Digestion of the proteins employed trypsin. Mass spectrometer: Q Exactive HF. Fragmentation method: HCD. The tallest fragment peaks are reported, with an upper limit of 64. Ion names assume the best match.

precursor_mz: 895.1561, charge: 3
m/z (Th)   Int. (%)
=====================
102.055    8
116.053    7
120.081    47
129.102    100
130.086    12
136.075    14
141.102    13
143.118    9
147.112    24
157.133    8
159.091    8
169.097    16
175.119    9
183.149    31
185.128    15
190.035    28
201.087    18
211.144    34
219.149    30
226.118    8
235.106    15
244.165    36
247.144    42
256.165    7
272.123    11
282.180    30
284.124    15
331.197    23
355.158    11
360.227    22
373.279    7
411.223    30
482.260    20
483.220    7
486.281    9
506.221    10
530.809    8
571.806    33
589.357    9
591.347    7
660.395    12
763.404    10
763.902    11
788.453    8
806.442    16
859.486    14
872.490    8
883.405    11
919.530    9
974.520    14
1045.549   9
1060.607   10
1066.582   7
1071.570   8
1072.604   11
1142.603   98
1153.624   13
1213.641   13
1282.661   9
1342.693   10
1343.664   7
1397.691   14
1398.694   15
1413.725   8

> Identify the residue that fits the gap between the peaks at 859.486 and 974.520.
Subtraction gives 115.034, which matches the residue mass of aspartate (D) (115.027).

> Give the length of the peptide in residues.
Residues: 27.

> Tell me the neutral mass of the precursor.
2682.446 Da, calculated as (m/z − 1.00728) × 3.

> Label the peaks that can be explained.
y1 147.112 | y3 373.279 | y5 589.357 | y6 660.395 | y7 788.453 | y8 859.486 | y9 974.520 | y10 1045.549 | y11 1142.603 | y11(2+) 571.806 | y12 1213.641 | y13 1342.693 | y14 1413.725 | y15(2+) 763.902 | b2 247.144 | b3 360.227 | b11 1060.607 | y1-H2O 129.102 | y1-NH3 130.086 | y24-H2O(2+) 1153.624 | b9-H2O 872.490 | a2 219.149 | int. AP-CO 141.102 | int. LA-CO 157.133 | int. AP 169.097 | int. PL-CO 183.149 | int. LA 185.128 | int. AE 201.087 | int. PL 211.144 | int. AEA 272.123 | int. APL 282.180 | int. PAD 284.124 | int. APAD 355.158 | int. PLAE 411.223 | int. PLAEA 482.260 | int. PADAQ 483.220 | immonium E 102.055 | immonium F 120.081

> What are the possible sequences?
FVLLTSAASVAPLAEAPADAQASELLK
Assignment confidence: 99%